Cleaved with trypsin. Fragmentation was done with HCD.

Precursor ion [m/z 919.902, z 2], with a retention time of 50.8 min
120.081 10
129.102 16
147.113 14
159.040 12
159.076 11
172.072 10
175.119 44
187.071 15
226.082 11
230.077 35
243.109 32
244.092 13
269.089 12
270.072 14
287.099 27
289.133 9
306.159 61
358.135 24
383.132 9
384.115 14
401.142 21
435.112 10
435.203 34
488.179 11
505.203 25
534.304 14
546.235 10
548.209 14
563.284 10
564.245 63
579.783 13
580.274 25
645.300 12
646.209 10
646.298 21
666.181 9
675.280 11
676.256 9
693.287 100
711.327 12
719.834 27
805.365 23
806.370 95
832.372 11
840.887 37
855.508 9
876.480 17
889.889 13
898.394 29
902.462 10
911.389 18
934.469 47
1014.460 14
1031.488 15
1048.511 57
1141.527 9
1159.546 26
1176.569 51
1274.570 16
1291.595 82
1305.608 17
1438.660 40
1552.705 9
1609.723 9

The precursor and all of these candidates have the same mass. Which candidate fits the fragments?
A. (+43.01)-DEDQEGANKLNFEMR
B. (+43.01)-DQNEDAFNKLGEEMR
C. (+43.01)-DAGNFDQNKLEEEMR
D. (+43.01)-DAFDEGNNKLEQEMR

Answer: C, (+43.01)-DAGNFDQNKLEEEMR. In terms of matched b and y ions, the counts are 5 for A, 11 for B, 22 for C and 8 for D.

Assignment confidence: 99%
Assignments: 175.119 y1 | 306.159 y2 | 435.203 y3 | 564.245 y4 | 693.287 y5 | 806.370 y6 | 934.469 y7 | 1048.511 y8 | 1176.569 y9 | 1291.595 y10 | 646.298 y10++ | 1438.660 y11 | 719.834 y11++ | 1552.705 y12 | 1609.723 y13 | 805.365 y13++ | 840.887 y14++ | 159.040 b1 | 230.077 b2 | 287.099 b3 | 401.142 b4 | 548.209 b5 | 289.133 y2-NH3 | 546.235 y4-H2O | 675.280 y5-H2O | 676.256 y5-NH3 | 1031.488 y8-NH3 | 1159.546 y9-NH3 | 579.783 y9-H2O++ | 580.274 y9-NH3++ | 1274.570 y10-NH3 | 711.327 y11-NH3++ | 832.372 y14-NH3++ | 269.089 b3-H2O | 383.132 b4-H2O | 384.115 b4-NH3 | 646.209 b6-NH3 | 911.389 precursor-NH3++ | 172.072 internal GN | 243.109 internal QN | 244.092 internal DQ | 358.135 internal DQN | 505.203 internal NFDQ | 120.081 immonium F